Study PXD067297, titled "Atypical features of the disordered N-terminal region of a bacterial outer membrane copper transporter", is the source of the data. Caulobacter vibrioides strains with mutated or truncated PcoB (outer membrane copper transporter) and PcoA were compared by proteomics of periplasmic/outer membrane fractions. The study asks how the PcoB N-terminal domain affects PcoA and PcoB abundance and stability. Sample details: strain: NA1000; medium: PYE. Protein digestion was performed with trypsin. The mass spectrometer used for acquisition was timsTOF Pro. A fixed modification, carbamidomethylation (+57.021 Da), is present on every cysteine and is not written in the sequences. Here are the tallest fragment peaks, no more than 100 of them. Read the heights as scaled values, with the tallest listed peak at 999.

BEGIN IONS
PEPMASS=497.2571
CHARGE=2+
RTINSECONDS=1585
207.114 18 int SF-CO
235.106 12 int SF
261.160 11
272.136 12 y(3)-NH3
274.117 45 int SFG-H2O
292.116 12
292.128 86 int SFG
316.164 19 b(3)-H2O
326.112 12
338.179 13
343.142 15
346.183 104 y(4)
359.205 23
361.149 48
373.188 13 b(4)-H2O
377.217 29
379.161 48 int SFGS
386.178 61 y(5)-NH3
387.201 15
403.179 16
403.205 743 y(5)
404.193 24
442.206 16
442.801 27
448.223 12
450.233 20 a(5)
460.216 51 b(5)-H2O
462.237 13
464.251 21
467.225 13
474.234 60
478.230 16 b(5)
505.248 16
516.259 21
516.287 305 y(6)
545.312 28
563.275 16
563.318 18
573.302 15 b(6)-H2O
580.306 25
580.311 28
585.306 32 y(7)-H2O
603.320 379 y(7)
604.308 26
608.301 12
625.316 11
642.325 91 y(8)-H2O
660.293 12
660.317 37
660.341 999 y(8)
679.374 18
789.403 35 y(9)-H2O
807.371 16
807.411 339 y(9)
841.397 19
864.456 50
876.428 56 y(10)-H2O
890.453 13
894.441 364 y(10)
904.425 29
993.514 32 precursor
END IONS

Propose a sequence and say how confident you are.
VSFGSIGGGGR (confidence 99%)
Likely also present: MGGAVLEYR/2 at m/z 498.25, with y(2) 338.179, y(3) 467.225, y(4) 580.306, y(5) 679.374, y(8) 864.456